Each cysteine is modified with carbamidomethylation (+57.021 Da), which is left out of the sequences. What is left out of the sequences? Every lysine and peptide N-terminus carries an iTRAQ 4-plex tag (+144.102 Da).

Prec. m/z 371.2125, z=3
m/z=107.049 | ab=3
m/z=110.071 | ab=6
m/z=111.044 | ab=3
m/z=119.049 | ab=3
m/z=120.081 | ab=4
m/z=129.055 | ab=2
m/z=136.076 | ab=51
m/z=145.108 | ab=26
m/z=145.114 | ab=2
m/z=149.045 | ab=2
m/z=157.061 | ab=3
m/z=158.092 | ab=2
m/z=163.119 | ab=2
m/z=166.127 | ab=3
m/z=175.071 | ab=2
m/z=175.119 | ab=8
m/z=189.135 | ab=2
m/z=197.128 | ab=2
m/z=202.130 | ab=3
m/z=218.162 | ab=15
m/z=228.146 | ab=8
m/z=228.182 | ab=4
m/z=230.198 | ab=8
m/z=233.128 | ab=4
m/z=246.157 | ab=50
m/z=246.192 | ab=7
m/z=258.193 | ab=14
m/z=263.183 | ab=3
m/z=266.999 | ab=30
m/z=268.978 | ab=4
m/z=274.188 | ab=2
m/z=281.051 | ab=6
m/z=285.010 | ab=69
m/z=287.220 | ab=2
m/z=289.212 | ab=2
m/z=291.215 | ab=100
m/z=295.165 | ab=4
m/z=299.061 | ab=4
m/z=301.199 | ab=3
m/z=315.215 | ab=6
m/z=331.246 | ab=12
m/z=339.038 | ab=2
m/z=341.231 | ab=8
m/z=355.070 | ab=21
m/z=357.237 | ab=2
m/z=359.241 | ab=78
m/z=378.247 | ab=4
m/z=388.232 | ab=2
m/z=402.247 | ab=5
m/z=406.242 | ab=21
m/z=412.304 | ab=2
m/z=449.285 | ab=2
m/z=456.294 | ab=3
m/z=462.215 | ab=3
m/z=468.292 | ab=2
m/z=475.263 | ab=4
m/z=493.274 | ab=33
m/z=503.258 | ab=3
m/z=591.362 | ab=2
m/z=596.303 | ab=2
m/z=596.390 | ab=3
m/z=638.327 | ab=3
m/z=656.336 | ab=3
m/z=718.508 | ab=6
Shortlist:
* TIPYSDK | very strong
Mods: only the fixed ones; Elemental formula: C45[13C]6H82N10[15N]2O15; Calculated mass: 1110.6165 Da; Explained intensity: 59%; Backbone bonds with an ion: 6 of 6; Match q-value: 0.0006; Precursor neutral mass: 1110.616 Da; Order taken from the database: none
Peaks accounted for:
mz,ion
136.076,imm Y
145.108,tag ion
218.162,a1
246.157,b1
274.188,y1-NH3
291.215,y1
331.246,a2
341.231,b2-H2O
359.241,b2
388.232,y2-H2O
406.242,y2
456.294,b3
475.263,y3-H2O
493.274,y3
638.327,y4-H2O
656.336,y4

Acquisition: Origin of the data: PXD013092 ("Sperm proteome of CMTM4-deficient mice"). The specimen is from Mus musculus. The sample: material: sperm; itraq mix: Cmtm4 knockout and wild type. Protein cleavage by trypsin. Spectrometer: Q Exactive.